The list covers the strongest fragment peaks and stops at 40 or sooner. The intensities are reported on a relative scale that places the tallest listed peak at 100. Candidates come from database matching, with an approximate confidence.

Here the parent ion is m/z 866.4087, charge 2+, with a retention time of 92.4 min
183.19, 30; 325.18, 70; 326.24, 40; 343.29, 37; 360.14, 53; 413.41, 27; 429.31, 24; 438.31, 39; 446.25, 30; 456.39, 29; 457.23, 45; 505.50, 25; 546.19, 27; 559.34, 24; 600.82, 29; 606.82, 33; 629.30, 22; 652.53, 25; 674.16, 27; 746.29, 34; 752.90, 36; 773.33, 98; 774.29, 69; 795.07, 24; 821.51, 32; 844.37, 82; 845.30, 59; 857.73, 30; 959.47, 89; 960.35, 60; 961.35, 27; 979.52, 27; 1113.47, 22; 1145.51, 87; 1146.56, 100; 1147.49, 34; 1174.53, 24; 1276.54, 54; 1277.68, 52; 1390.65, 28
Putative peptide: GALTLMWDAPSNDGGAR
Probability: 0.99
Mods: none
Elemental formula: C73H114N22O25S
Share of listed intensity explained: 48%
Residues whose order the peaks leave open: G1-L3, W7-D8, P10-D13, G14-R17
Identified fragments: {"325.18": "b4-H2O", "343.29": "b4", "360.14": "y4", "438.31": "b5-H2O", "456.39": "b5", "457.23": "y5-H2O", "559.34": "a6", "746.29": "y14(2+)", "773.33": "y8", "844.37": "y9", "857.73": "precursor-H2O(2+)", "959.47": "y10 or b9", "1145.51": "y11", "1276.54": "y12", "1277.68": "y12 M+1"}

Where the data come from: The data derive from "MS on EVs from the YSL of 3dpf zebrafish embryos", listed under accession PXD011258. Organism of origin: Danio rerio. The sample: material: extracellular vesicles. Proteolytic enzyme: trypsin. These are HCD spectra acquired on LTQ Orbitrap. Fragment tolerance: 0.5 m/z.